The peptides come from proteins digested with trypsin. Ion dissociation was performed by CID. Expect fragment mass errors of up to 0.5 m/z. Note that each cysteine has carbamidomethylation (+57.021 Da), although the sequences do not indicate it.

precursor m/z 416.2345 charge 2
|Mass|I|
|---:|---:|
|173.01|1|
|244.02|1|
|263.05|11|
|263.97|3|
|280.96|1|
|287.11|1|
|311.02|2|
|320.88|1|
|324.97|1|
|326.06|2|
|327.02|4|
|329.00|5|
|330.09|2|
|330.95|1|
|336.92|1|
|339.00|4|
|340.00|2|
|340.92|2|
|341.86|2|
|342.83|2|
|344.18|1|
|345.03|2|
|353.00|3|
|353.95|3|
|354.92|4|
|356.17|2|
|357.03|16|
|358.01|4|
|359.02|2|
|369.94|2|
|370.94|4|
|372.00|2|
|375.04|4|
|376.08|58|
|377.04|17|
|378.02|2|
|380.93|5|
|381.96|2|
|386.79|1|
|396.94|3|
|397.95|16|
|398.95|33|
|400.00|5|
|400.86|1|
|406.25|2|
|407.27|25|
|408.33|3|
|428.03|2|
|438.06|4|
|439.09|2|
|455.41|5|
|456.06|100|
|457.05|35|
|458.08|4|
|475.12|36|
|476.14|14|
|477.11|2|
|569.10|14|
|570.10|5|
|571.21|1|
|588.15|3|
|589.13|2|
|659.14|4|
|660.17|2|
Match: GDAIVLPF - 98%
PTMs: none
Elemental formula: C40H62N8O11
Error: +0.8 ppm
Explained intensity: 68%
Bond coverage: 4 of 7
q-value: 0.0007
Termini: one end was not made by the enzyme
Assignments: y2 = 263.05, a4 = 329.00, b4-H2O = 339.00, b4 = 357.03, y3 = 376.08, y3 13C = 377.04, precursor-H2O²⁺ = 407.27, b5-H2O = 438.06, b5 = 456.06, b5 13C = 457.05, y4 = 475.12, y4 13C = 476.14, b6 = 569.10, b6 13C = 570.10, y5 = 588.15